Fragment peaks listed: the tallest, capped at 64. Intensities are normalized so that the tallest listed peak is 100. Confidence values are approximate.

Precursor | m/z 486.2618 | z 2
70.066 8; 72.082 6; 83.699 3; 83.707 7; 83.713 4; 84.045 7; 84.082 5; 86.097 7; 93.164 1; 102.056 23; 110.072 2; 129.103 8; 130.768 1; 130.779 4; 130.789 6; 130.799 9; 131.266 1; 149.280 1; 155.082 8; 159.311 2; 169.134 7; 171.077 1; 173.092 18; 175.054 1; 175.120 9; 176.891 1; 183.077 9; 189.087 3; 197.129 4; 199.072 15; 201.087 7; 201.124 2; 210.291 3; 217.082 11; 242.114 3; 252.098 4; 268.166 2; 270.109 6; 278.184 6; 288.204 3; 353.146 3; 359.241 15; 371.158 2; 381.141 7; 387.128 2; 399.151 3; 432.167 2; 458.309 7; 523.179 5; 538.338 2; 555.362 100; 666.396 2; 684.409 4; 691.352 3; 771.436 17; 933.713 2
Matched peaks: 70.066 = imm(P), 72.082 = imm(V), 84.045 = imm(E-H2O), 86.097 = imm(L/I), 102.056 = a1, 169.134 = int(PV-CO), 173.092 = a2, 175.120 = y1, 183.077 = b2-H2O, 189.087 = int(SE-CO), 197.129 = int(PV), 199.072 = int(SE-H2O), 201.087 = b2, 217.082 = int(SE), 268.166 = int(PVA), 270.109 = b3-H2O, 278.184 = y5^2+, 288.204 = y2, 359.241 = y3, 399.151 = b4-H2O, 458.309 = y4, 538.338 = y5-NH3, 555.362 = y5, 666.396 = y6-H2O, 684.409 = y6, 771.436 = y7
Assignment: EASEPVALR, near certain
Elemental formula: C41H70N12O15 | Precursor mass error: +0.7 ppm | Matched intensity: 74% | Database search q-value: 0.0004 | From protein: Arrestin domain-containing protein 4 (ARRDC4, Q8NCT1) | Location: 45-53 | Protein's organism: Homo sapiens | Order taken from the database: E1-A2

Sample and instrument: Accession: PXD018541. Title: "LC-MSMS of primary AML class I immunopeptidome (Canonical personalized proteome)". This sample is of Homo sapiens origin. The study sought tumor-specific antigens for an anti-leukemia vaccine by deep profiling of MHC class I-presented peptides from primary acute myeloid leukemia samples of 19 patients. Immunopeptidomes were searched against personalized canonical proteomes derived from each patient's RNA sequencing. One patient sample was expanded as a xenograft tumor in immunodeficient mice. Recorded for this sample: material: leukemic blasts; clinical group: acute myeloid leukemia; extract: MHC class I peptides. Enzyme field: none; sample not digested. Recorded on Q Exactive HF.